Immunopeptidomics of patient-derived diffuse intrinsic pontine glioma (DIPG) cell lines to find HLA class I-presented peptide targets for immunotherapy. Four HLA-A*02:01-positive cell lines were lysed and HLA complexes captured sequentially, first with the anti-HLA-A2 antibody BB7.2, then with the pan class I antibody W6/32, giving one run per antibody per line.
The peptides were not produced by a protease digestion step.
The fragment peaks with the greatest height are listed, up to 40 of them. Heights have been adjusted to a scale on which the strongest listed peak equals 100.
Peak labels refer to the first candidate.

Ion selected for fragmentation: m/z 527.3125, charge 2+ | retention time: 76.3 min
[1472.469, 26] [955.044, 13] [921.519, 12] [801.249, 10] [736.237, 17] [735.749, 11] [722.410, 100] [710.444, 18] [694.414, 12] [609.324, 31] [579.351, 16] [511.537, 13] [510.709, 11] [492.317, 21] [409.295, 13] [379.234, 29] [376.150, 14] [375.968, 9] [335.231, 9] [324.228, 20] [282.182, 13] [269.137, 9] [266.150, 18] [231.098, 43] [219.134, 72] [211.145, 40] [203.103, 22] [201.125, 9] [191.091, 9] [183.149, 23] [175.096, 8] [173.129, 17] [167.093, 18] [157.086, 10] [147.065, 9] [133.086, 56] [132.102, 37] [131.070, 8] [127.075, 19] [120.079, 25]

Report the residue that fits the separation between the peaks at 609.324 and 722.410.
The peaks are 113.086 apart, matching leucine or isoleucine (L/I) with residue mass 113.084.

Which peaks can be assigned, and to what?
ion	m/z
y1 +L	132.102
y2 +S	219.134
y7	710.444
b2 +TE	231.098
b6	609.324
b7 +L	722.410
y2-H2O	201.125
a2	203.103
a7	694.414
PPA internal	266.150
PAL internal	282.182
IPPA internal	379.234
PPALI internal	492.317
PPALIS internal	579.351

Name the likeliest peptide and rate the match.
TEIPPALISL
Confidence: very high